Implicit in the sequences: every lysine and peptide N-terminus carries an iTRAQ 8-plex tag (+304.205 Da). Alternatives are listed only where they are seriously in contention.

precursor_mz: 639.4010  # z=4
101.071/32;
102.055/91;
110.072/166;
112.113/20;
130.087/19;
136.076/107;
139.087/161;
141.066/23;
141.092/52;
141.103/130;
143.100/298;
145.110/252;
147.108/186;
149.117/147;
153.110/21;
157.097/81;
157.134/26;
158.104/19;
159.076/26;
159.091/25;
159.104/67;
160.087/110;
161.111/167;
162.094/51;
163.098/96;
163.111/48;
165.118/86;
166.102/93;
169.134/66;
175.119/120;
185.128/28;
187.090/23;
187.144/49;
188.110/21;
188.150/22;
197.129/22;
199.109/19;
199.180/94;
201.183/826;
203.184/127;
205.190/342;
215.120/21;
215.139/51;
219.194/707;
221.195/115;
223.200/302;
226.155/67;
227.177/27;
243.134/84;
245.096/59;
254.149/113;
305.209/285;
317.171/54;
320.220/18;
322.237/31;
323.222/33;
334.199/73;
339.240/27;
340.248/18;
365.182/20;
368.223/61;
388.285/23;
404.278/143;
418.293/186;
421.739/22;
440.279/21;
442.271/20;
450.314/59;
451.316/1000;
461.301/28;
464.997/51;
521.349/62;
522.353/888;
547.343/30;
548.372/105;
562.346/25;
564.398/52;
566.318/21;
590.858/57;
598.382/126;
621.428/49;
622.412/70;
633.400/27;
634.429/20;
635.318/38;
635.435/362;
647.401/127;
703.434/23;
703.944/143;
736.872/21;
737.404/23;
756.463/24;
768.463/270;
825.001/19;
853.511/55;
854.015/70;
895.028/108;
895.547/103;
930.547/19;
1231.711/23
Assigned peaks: 451.316 y1; 522.353 y2; 635.435 y3; 404.278 b1; 547.343 b4^2+; 590.858 b5^2+; 647.401 b6^2+; 703.944 b7^2+; 768.463 b8^2+; 825.001 b9^2+; 853.511 b10^2+; 895.028 b11-18^2+; 101.071 imm Q; 102.055 imm E; 305.209 intact tag; 854.015 b10^2+ M+1
Sequence: VKEQSILELGTLLAK
Estimated confidence: almost certain, 99%
Alternatives: none found
Formula: C95[13C]21H204N27[15N]3O32; Calculated mass: 2553.5874 Da; Neutral mass: 2553.575 Da; Order taken from the database: K2-Q4, T11-L12

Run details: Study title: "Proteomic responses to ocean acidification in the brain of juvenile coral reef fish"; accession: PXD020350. Species: Acanthochromis polyacanthus. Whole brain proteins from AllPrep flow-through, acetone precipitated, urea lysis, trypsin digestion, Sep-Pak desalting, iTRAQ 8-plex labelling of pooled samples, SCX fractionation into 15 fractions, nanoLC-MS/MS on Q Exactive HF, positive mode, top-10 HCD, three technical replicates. Experimental condition: material: whole brain; time: juvenile, 5 weeks old; extract: protein, tryptic peptides, SCX fractionated; mixed channels: control and elevated CO2 (short-term, long-term, inter-generational) for sensitive and tolerant parental phenotypes. Digest: trypsin. The instrument was Q Exactive HF.